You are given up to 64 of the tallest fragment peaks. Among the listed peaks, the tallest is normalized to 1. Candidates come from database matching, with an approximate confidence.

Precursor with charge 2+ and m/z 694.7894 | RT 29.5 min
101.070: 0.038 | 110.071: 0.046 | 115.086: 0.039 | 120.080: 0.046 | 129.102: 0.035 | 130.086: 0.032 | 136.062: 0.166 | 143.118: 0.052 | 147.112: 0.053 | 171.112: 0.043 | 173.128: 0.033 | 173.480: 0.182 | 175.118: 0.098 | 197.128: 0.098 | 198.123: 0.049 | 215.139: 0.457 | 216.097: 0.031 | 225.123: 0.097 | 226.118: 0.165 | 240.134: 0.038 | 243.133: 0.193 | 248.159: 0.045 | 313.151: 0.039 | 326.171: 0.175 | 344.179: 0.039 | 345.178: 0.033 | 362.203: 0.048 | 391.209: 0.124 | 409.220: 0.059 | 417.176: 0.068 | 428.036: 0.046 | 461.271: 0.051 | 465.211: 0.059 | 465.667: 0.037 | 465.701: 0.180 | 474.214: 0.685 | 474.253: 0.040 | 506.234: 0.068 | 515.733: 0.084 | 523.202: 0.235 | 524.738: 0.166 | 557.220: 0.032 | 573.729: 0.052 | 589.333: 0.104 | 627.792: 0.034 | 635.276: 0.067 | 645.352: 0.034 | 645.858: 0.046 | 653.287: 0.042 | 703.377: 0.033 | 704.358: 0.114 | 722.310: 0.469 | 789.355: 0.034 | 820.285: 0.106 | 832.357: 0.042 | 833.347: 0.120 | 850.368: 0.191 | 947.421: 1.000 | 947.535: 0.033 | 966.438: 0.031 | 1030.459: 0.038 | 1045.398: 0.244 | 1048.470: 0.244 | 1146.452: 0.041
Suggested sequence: EITPQS(ph)EDFSR
Posterior probability: 55%
Also possible: EITPQSEDFS(ph)R, 45%
The doubt is over which residue is modified.
Source protein: Proline--tRNA ligase (proS, T0BTV5); Location: 11-21; Organism: Alicyclobacillus acidoterrestris
Peak identities for the first candidate: 101.070 (imm(Q)), 120.080 (imm(F)), 175.118 (y(1)), 198.123 (internal PQ-28), 215.139 (a(2)), 225.123 (b(2)-18), 226.118 (internal PQ), 243.133 (b(2)), 326.171 (b(3)-18), 344.179 (b(3)), 391.209 (y(3)-18), 409.220 (y(3)), 465.667 (y(7)-18^2+), 474.214 (y(8)-98^2+), 506.234 (y(4)-18), 523.202 (y(8)^2+), 524.738 (y(9)-98^2+), 573.729 (y(9)^2+), 635.276 (y(5)-18), 653.287 (y(5)), 722.310 (y(6)-98), 820.285 (y(6)), 850.368 (y(7)-98), 947.421 (y(8)-98), 1045.398 (y(8)), 1048.470 (y(9)-98), 1146.452 (y(9))

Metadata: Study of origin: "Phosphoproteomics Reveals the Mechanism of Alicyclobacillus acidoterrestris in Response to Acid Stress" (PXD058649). Material from Alicyclobacillus acidoterrestris was analysed. The study asks how the juice-spoilage bacterium Alicyclobacillus acidoterrestris responds to acid stress at the level of protein phosphorylation. Log-phase cells were moved into medium at pH 2.0, 2.5, 3.0 or 4.0 (control) for 20 or 60 minutes and analysed by quantitative phosphoproteomics. Sample details: material: cells; medium: AAM medium. Cleavage enzyme: trypsin. Instrument: Q Exactive HF, HCD.